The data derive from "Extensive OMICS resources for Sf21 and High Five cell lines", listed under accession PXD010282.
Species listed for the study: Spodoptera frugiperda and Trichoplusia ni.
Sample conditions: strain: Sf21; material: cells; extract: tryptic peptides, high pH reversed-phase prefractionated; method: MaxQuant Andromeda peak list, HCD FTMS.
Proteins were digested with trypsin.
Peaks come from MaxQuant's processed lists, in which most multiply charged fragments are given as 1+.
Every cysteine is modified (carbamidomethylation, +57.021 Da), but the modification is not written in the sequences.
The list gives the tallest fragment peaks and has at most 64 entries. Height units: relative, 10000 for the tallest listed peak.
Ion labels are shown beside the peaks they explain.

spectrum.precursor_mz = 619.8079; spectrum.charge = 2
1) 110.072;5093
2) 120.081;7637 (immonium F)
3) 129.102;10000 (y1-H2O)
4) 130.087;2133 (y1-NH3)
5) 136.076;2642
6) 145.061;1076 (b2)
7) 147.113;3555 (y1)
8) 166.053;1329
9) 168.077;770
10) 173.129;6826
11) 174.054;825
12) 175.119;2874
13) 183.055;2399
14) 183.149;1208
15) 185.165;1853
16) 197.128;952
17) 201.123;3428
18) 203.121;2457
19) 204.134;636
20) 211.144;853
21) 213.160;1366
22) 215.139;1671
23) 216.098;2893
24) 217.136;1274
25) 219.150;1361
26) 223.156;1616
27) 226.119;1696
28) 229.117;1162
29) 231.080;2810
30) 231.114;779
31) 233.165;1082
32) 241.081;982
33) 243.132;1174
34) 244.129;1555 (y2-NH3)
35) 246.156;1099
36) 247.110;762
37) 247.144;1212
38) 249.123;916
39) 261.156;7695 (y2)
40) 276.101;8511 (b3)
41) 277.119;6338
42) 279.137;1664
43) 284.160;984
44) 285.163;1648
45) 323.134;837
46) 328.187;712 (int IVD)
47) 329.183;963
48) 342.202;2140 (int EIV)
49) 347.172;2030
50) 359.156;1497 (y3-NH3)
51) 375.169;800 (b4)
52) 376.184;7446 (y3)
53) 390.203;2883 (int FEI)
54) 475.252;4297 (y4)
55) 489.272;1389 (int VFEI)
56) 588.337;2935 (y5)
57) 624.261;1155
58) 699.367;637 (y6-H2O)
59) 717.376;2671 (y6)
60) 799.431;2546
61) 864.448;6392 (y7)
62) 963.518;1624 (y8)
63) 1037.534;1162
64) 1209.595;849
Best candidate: SGMVFEIVDNK [secure, 99%]
Elemental formula: C54H87N13O18S
Matched intensity: 50%
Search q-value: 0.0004
Measured neutral mass: 1237.601 Da